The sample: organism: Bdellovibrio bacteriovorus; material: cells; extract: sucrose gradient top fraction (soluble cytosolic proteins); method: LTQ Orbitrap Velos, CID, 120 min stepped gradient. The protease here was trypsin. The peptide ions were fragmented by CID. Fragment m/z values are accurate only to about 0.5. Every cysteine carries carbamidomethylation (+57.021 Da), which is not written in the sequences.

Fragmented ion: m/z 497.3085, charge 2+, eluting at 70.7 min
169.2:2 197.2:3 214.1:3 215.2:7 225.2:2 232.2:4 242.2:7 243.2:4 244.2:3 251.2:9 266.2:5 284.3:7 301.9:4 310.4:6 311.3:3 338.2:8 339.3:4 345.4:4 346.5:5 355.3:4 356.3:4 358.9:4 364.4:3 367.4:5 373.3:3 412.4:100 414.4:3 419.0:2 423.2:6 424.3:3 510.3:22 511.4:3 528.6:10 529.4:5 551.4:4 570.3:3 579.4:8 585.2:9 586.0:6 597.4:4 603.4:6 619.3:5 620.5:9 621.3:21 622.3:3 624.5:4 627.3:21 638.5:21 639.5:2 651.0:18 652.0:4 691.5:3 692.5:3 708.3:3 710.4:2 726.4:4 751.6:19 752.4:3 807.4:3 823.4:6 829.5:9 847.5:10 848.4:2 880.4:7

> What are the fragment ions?
- 284.3: y2 +HK
- 510.3: y4 +IL
- 638.5: y5 +Q
- 751.6: y6 +I
- 243.2: b2 +EI
- 356.3: b3 +I
- 597.4: b5 +QI
- 847.5: b7 +LH
- 266.2: y2-H2O
- 620.5: y5-H2O
- 621.3: y5-NH3
- 225.2: b2-H2O
- 338.2: b3-H2O
- 579.4: b5-H2O
- 692.5: b6-H2O
- 829.5: b7-H2O
- 215.2: a2
- 511.4: y4 isotope
- 622.3: y5-NH3 isotope
- 639.5: y5 isotope
- 752.4: y6 isotope
- 848.4: b7 isotope

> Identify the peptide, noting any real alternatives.
* EIIQILHK [99%]

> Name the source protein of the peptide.
Macrolide export ATP-binding/permease protein MacB (macB, Q6MPX9, Bdellovibrio bacteriovorus), residues 177 to 184.

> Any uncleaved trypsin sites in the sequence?
It has none.